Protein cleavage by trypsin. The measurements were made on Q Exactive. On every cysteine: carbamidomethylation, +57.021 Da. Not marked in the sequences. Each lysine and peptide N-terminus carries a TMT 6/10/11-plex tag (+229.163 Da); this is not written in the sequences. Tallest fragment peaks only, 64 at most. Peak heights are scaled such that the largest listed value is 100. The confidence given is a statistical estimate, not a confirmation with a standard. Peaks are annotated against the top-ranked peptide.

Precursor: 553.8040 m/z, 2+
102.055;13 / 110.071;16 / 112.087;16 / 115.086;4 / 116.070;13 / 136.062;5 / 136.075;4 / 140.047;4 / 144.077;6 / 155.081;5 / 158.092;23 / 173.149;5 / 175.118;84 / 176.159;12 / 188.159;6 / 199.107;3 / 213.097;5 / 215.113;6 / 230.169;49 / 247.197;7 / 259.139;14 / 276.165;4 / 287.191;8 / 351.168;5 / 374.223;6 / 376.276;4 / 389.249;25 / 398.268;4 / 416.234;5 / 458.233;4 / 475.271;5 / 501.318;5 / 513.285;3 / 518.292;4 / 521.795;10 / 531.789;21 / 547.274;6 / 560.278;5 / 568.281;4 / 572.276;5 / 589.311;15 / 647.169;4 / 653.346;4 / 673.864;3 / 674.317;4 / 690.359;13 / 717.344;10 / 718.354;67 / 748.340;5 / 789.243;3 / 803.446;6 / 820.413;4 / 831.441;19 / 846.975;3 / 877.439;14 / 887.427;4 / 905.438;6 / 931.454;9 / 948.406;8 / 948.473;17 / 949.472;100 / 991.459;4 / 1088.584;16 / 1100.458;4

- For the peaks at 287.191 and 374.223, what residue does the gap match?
  Gap of 87.032 observed, consistent with residue mass 87.032 for serine (S).

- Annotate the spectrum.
  imm E 102.055, imm R-NH3 112.087, y1-NH3 158.092, y1 175.118, intact tag 230.169, y2-NH3 259.139, y2 276.165, b1 287.191, b2 374.223, y3 389.249, b3 475.271, y4 518.292, b4 589.311, a5 690.359, b5 718.354, a6 803.446, y7 820.413, b6 831.441

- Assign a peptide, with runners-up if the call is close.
  GSTNEITR
Match probability: 0.99

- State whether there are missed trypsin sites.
  No, none.

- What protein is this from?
  G protein-coupled receptor GPR1/2/3 C-terminal domain-containing protein (NEMVEDRAFT_v1g214829, A7SN55), residues 491 to 498.

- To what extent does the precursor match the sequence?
  Calc. m/z 553.8038, error +0.4 ppm.

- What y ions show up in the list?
  y1, y2, y3, y4 and y7.